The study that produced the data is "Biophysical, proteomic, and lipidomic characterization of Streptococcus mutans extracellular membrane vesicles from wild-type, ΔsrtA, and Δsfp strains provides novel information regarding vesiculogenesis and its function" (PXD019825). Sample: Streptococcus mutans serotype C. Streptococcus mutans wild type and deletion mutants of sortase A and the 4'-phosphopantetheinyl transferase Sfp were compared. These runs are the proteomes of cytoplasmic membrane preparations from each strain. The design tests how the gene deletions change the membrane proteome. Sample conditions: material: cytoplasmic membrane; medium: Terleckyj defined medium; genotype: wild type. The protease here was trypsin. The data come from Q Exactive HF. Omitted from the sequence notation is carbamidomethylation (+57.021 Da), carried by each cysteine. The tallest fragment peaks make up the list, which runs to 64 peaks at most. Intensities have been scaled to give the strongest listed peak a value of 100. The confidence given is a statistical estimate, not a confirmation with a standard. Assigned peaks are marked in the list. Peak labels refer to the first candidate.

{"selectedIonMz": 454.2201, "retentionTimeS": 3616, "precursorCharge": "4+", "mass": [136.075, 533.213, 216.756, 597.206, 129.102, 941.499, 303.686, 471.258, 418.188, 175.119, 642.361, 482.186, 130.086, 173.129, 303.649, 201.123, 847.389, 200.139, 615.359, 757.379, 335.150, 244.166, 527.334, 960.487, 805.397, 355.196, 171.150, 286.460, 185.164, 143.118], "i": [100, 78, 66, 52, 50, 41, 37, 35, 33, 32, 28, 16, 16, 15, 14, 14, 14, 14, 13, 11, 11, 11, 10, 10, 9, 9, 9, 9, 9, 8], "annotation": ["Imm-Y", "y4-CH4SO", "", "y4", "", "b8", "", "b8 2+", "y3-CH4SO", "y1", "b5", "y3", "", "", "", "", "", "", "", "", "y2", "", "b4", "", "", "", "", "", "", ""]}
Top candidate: RKEIDLADYLDM(ox)CR - 99%
PTMs: oxidation on M12
Theoretical neutral mass: 1812.8499 Da
Error: +0.8 ppm
Share of listed intensity explained: 56%
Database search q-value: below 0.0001
Taxon: Streptococcus mutans
Measured neutral mass: 1812.851 Da
Stretches of unproven order: R1-I4, L6-D8, Y9-L10